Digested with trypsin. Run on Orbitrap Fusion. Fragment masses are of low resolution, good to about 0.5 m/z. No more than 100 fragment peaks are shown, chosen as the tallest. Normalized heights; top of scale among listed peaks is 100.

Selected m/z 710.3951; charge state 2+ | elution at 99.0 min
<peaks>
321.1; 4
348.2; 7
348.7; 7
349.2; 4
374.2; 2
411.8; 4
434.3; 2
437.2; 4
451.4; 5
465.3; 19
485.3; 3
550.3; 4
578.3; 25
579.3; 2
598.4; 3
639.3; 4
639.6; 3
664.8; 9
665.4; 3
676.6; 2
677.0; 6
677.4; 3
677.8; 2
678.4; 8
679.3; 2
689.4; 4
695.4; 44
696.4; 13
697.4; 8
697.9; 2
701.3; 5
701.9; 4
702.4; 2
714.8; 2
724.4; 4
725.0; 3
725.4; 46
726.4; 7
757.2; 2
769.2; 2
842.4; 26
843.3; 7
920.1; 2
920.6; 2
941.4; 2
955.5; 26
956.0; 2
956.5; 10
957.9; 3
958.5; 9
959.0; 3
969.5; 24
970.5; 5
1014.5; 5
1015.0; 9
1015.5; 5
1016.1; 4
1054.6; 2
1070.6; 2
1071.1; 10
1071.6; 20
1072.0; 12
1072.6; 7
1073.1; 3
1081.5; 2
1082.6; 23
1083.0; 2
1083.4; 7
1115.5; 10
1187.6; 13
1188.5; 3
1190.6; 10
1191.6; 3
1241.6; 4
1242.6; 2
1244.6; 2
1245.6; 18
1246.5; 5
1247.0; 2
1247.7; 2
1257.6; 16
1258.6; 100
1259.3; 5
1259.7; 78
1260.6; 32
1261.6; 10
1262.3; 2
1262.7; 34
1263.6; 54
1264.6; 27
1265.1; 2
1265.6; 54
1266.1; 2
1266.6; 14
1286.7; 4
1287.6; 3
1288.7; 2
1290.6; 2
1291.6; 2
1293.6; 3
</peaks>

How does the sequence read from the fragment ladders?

Precursor: m/z 710.3951; charge: 2+; neutral mass: 1418.776 Da.

y ions: C-terminus first, starting mass water plus a proton (19.018):
y 451.4: +432.4 = perhaps K(+304.21)
y 598.4: +147.0 = F
y 695.4: +97.0 = P
y 842.4: +147.0 = F
y 955.5: +113.1 = L/I
Spacing between the final y ion and MH+: 464.3 = C(+57.02) with the terminal +304.21

b series, read from the N-terminus, starting from a proton (1.007):
b1 465.3: +464.3 = C(+57.02) with the terminal +304.21
b2 578.3: +113.0 = L/I
b3 725.4: +147.1 = F
b5 969.5: +244.1 = possibly D + E, or F + P, or L/I + M, or M(+15.99) + P
b6 1082.6: +113.1 = L/I
b7 1245.6: +163.0 = Y
Taking water and the last b ion from MH+ leaves 156.2 = R

The sequence assigned to this spectrum is (+304.21)-C(+57.02)IFPFIYR, and its computed mass is 1418.771 Da. These steps cannot tell L from I.

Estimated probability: 99%
Fragment ions:
725.4 b(3)
695.4 y(5)
955.5 y(7)
842.4 y(6)
578.3 b(2)
969.5 b(5)
1082.6 b(6)
465.3 b(1)
1245.6 b(7)
696.4 y(5) iso1
678.4 y(5)-NH3
726.4 b(3) iso1
843.3 y(6) iso1
1246.5 b(7) iso1
451.4 y(3)
970.5 b(5) iso1
321.1 y(2)-NH3
550.3 a(2)
437.2 a(1)
598.4 y(4)
677.4 y(5)-H2O
679.3 y(5)-NH3 iso1
1054.6 a(6)
434.3 y(3)-NH3
579.3 b(2) iso1